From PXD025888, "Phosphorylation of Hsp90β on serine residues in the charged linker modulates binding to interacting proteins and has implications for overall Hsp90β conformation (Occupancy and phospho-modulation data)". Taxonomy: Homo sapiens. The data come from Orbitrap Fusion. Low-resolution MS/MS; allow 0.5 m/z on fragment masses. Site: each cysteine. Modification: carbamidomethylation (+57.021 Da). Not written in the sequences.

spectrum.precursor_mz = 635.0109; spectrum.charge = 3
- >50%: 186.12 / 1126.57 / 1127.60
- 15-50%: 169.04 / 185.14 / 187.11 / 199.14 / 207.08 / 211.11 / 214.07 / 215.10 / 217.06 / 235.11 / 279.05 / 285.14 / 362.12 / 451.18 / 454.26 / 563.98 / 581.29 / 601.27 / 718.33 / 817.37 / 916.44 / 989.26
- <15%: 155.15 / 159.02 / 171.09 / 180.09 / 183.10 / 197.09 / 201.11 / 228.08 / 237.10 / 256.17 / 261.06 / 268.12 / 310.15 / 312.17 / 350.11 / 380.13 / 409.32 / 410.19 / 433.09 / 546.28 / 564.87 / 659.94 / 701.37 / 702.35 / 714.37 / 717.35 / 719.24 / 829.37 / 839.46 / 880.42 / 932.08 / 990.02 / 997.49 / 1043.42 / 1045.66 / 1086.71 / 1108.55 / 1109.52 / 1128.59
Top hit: NVAYDTLPIVVHGNGPTK[Label:13C(6)15N(2)] [0.99]
Mods: a heavy SILAC label on K18 | Formula: C79[13C]6H135N21[15N]2O26 | Theoretical neutral mass: 1902.0091 Da | Mass error: +1.0 ppm | Intensity explained: 44% | Cleavages seen: 10 of 17 | Species: Homo sapiens | Observed mass: 1902.011 Da
Identified fragments: y1 (155.15) | y2 (256.17) | y4 (410.19) | y6 (581.29) | y7 (718.33) | y8 (817.37) | y8^2+ (409.32) | y9 (916.44) | y11 (1126.57) | y11^2+ (563.98) | b2 (214.07) | b3 (285.14) | b2-17 (197.09) | b3-17 (268.12) | a2 (186.12) | y7 13C (719.24) | y11 13C (1127.60)